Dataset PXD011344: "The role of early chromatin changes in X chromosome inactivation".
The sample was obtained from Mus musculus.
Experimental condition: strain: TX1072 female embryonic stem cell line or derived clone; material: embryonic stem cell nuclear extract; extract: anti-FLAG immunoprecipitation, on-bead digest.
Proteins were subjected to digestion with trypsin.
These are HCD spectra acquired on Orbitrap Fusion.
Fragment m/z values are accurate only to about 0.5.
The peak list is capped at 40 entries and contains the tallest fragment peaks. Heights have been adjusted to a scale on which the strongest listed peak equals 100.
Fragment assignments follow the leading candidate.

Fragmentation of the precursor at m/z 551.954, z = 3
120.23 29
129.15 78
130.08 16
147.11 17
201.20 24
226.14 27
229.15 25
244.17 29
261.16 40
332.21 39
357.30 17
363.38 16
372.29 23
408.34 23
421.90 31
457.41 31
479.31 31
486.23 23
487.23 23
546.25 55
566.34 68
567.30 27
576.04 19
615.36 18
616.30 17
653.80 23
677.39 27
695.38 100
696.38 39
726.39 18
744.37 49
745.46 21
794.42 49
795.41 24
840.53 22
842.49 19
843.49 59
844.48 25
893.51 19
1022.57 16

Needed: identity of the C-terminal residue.
Lysine, K.

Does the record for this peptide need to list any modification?
No, nothing to report.

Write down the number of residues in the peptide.
It contains 14 residues.

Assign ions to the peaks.
y1 (147.11); y2 (261.16); y3 (332.21); y4 (479.31); y5 (566.34); y6 (695.38); y7 (794.42); y8 (893.51); y9 (1022.57); y10²⁺ (576.04); b2 (244.17); y1-H2O (129.15); y6-H2O (677.39); b2-H2O (226.14); b4-H2O (486.23); b5-NH3 (615.36); b6-NH3 (744.37); b7-H2O (842.49); y11³⁺ or b7-H2O²⁺ (421.90); prec-H2O³⁺ (546.25); Imm-F (120.23); y5 iso1 (567.30); y6 iso1 (696.38); b6-NH3 iso1 (745.46); y7 iso1 (795.41)

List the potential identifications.
QDFLKEVVESFANK
Reliability: 0.99

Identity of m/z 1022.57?
The peak at m/z 1022.57 is assigned to y9, which represents the last 9 residues (EVVESFANK), charge 1+.

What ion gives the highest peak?
m/z 695.38 = y6; the last 6 residues (ESFANK), charge 1+.

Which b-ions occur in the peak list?
b2.